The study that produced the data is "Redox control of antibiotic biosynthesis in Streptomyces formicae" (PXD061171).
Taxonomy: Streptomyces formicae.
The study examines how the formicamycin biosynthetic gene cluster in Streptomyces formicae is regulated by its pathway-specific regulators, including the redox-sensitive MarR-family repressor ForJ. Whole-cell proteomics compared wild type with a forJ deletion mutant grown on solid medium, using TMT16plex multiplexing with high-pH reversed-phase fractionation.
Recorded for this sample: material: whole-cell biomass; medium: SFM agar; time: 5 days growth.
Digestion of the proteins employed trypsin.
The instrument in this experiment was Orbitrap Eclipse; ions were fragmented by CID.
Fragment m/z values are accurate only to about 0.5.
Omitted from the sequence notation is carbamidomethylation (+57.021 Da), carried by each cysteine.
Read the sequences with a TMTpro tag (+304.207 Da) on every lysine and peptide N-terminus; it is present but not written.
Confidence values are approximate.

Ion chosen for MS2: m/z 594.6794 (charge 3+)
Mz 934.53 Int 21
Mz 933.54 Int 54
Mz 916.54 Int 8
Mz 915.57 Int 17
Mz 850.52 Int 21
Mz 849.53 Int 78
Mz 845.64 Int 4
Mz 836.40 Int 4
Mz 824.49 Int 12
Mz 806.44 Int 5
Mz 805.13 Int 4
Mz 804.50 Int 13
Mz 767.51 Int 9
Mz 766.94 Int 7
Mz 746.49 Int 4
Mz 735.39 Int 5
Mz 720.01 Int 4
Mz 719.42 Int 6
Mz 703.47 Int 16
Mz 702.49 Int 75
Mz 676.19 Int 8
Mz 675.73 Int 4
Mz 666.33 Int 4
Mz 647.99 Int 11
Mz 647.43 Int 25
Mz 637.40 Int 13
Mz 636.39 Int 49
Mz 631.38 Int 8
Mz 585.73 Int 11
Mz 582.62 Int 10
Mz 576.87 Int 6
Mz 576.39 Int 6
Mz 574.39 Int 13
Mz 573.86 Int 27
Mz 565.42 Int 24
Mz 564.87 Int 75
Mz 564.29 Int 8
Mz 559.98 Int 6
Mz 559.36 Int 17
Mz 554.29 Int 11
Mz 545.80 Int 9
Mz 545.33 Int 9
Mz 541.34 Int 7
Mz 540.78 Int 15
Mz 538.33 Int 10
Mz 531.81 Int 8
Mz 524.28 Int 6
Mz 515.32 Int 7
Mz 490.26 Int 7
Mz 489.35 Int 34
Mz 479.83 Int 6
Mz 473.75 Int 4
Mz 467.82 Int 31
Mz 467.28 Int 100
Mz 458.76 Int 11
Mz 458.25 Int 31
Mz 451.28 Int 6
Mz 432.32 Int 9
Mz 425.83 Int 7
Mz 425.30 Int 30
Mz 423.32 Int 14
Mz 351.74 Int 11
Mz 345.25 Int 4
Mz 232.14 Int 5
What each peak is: 232.14 y2, 345.25 y3, 432.32 y4, 489.35 y5, 636.39 y6, 735.39 y7, 836.40 y8, 933.54 y9, 467.28 y9++, 540.78 y10++, 576.39 y11++, 574.39 b3, 631.38 b4, 702.49 b5, 849.53 b6, 425.30 b6++, 573.86 b9++, 647.43 b10++, 719.42 b12++, 804.50 b14++, 915.57 y9-H2O, 458.25 y9-H2O++, 515.32 b8-H2O++, 564.87 b9-H2O++, 766.94 b13-H2O++, 490.26 y5 isotope, 637.40 y6 isotope, 703.47 b5 isotope, 850.52 b6 isotope, 934.53 y9 isotope
Match: VLGGAFPTVFGSIGR (prob. 99%)
PTMs: only the fixed ones
Theoretical neutral mass: 1781.0160 Da
Error: +0.2 ppm
Backbone bonds with an ion: 12 of 14
Species: Streptomyces formicae
Order not shown by the fragments: V1-G3